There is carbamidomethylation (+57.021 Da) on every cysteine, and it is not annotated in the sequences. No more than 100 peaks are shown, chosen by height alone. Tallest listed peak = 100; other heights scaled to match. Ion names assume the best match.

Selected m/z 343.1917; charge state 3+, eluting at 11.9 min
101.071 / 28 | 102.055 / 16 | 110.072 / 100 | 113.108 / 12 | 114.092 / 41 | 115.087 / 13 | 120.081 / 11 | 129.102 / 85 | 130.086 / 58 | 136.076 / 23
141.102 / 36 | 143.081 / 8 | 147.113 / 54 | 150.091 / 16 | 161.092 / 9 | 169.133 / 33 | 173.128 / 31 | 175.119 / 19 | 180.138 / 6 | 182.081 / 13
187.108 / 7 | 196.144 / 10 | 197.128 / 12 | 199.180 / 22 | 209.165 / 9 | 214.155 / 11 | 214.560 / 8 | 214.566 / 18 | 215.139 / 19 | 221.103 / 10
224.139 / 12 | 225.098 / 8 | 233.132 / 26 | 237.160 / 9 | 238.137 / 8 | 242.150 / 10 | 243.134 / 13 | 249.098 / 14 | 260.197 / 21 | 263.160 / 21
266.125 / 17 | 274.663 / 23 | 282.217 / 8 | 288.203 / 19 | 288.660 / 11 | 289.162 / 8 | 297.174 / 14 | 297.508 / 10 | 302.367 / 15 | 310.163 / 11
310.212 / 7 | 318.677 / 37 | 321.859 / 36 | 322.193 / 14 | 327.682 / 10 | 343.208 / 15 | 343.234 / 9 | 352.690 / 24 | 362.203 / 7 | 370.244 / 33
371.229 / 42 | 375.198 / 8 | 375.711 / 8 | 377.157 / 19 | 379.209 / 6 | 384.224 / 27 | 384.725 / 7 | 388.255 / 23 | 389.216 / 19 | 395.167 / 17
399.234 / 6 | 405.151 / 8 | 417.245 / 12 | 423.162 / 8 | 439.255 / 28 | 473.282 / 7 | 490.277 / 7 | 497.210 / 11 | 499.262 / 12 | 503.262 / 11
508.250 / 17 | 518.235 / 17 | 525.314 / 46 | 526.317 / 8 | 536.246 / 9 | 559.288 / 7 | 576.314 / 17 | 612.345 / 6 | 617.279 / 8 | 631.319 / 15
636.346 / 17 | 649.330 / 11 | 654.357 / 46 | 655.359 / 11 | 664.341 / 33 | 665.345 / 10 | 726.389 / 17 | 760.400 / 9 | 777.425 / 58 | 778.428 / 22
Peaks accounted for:
147.11 → y1 +K
260.20 → y2 +I
388.26 → y3 +Q
525.31 → y4 +H
263.16 → y4^2
654.36 → y5 +E
327.68 → y5^2
384.22 → y6^2 +I
129.10 → y1-18
130.09 → y1-17
370.24 → y3-18
371.23 → y3-17
636.35 → y5-18
318.68 → y5-18^2
375.71 → y6-17^2
197.13 → b2-64
310.21 → b3-64
439.26 → b4-64
576.31 → b5-64
233.13 → a2
321.86 → precursor-64^3
377.16 → internal EHQ-18
379.21 → internal HQI
395.17 → internal EHQ
508.25 → internal IEHQ
101.07 → immonium Q
102.06 → immonium E
110.07 → immonium H
322.19 → precursor-64^3 M+1
384.73 → y6^2 M+1
526.32 → y4 M+1
655.36 → y5 M+1
Shortlist:
- M[Oxidation]LIEHQIK, 99%
Modifications: oxidation on M1; Calculated monoisotopic mass: 1026.5532 Da; Error: +0.1 ppm; Residues whose order the peaks leave open: M1-L2

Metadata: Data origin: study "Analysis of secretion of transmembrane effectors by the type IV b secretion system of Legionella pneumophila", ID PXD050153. The sample under study is from Legionella pneumophila. Sucrose gradient membrane fractionation into 12 fractions, optional 8 M urea extraction, SDS-PAGE, in-gel trypsin/chymotrypsin digestion; Easy-nLC 1200 reversed phase 57 or 87 min gradient, Q Exactive HF data-dependent HCD. Digested with trypsin. Fragmentation type: HCD.